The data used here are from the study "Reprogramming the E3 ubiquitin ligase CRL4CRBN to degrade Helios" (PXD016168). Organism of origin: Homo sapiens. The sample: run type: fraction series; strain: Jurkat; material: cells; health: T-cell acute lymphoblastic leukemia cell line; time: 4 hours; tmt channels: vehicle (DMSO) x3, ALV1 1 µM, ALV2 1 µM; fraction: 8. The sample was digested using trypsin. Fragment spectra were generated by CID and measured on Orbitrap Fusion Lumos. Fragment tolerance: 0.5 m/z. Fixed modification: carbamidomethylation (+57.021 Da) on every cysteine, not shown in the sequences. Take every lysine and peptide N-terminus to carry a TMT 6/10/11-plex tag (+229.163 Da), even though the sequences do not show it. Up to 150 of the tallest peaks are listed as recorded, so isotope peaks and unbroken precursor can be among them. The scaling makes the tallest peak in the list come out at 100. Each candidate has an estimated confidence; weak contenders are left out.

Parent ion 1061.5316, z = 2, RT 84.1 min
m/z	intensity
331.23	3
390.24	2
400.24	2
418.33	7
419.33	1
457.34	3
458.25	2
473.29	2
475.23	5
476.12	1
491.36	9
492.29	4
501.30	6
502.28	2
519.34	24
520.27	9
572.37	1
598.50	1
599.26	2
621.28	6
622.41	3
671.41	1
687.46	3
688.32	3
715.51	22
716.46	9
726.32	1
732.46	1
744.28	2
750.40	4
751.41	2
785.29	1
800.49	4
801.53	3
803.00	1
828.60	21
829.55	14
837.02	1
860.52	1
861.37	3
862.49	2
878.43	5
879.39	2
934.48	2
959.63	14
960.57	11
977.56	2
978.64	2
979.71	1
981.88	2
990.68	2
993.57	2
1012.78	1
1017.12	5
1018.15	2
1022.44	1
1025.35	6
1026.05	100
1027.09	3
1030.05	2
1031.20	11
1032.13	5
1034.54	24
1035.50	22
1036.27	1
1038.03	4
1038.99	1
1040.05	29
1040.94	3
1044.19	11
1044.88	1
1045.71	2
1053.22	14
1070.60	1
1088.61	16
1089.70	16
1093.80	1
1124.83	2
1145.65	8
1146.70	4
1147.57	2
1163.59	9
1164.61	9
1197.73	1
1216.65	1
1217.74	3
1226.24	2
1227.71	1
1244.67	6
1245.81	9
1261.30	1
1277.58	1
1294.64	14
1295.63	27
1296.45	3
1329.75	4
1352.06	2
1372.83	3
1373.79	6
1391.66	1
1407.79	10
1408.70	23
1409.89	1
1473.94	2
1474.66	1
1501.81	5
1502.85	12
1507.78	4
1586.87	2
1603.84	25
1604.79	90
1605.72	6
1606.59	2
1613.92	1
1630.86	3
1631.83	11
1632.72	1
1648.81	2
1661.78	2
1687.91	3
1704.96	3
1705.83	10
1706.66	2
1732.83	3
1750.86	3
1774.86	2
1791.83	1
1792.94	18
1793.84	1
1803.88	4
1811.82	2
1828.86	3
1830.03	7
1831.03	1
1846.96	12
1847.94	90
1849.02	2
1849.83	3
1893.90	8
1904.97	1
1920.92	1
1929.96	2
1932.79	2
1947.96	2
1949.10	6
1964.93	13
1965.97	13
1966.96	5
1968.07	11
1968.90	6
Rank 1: TSTPVIMEGVQEETDTR
Match probability: 0.99
Modifications: only the fixed ones | Mass error: +1.1 ppm | Bond coverage: 13 of 16 | Organism: Homo sapiens | Residues whose order the peaks leave open: P4-V5, T14-D15, T16-R17
Peaks accounted for: [(492.29, "y4"), (621.28, "y5"), (750.40, "y6"), (878.43, "y7"), (977.56, "y8"), (1034.54, "y9"), (1163.59, "y10"), (1294.64, "y11"), (1407.79, "y12"), (1603.84, "y14"), (1704.96, "y15"), (331.23, "b1"), (418.33, "b2"), (519.34, "b3"), (715.51, "b5"), (828.60, "b6"), (959.63, "b7"), (1088.61, "b8"), (1244.67, "b10"), (1372.83, "b11"), (1501.81, "b12"), (1630.86, "b13"), (1846.96, "b15"), (475.23, "y4-NH3"), (861.37, "y7-NH3"), (1586.87, "y14-NH3"), (1687.91, "y15-NH3"), (400.24, "b2-H2O"), (501.30, "b3-H2O"), (1828.86, "b15-H2O"), (1830.03, "b15-NH3"), (1929.96, "b16-H2O"), (491.36, "a3"), (687.46, "a5"), (800.49, "a6"), (419.33, "b2 13C"), (476.12, "y4-NH3 13C"), (502.28, "b3-H2O 13C"), (520.27, "b3 13C"), (622.41, "y5 13C"), (716.46, "b5 13C"), (751.41, "y6 13C"), (829.55, "b6 13C"), (862.49, "y7-NH3 13C"), (879.39, "y7 13C"), (960.57, "b7 13C"), (1831.03, "b15-NH3 13C")]